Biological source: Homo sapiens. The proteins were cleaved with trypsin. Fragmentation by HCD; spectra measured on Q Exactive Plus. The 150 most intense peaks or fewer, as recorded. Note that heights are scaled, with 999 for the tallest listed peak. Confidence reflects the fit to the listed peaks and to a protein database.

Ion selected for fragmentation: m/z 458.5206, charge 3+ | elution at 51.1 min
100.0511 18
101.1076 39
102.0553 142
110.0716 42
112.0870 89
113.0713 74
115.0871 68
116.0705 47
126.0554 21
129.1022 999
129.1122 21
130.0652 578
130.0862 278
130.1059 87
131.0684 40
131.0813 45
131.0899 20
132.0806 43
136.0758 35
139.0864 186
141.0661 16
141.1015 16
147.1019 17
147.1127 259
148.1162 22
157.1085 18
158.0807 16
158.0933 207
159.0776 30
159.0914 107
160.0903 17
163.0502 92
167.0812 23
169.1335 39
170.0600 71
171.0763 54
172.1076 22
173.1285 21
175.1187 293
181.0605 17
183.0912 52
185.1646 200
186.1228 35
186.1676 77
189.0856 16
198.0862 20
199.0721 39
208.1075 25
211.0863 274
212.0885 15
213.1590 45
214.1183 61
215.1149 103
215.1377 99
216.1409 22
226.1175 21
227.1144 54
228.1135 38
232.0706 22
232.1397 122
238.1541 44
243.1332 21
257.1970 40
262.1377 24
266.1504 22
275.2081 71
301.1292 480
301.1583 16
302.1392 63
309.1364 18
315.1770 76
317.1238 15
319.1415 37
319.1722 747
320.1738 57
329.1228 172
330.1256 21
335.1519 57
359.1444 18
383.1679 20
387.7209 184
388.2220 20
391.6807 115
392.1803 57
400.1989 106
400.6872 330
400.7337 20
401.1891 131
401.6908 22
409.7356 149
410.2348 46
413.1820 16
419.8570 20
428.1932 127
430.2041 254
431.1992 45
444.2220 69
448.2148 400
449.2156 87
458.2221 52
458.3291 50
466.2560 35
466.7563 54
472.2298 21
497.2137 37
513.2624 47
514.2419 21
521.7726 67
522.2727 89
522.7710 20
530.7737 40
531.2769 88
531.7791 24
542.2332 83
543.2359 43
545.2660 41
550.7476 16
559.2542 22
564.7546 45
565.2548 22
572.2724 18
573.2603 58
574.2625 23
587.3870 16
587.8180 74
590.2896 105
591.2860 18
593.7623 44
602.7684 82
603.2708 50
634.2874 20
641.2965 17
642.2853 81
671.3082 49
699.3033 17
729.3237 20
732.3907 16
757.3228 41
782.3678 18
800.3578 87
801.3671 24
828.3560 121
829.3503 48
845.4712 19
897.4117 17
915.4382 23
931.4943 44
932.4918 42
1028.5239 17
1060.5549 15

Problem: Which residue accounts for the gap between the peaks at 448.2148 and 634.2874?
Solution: The match is tryptophan (W): gap 186.0726, residue mass 186.0793.

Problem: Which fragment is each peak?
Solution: 175.12 y1 +R, 232.14 y2 +G, 319.17 y3 +S, 160.09 y3²⁺, 448.21 y4 +E, 634.29 y5 +W, 159.08 b2 +AS, 315.18 b3 +R, 158.09 b3²⁺, 444.22 b4 +E, 573.26 b5 +E, 157.11 y1-H2O, 215.11 y2-NH3, 301.16 y3-H2O, 430.20 y4-H2O, 309.14 y5-NH3²⁺, 559.25 y9-H3PO4²⁺, 602.77 y10-H3PO4²⁺, 141.07 b2-H2O, 642.29 b6-H3PO4, 828.36 b7-H3PO4, 131.08 a2, 545.27 a5, 102.06 imm E, 112.09 imm R-NH3, 129.11 imm R, 159.09 imm W, 320.17 y3 isotope, 449.22 y4 isotope, 574.26 b5 isotope, 603.27 y10-H3PO4²⁺ isotope

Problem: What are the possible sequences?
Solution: ASREES(+79.97)WESGR (confidence 0.99)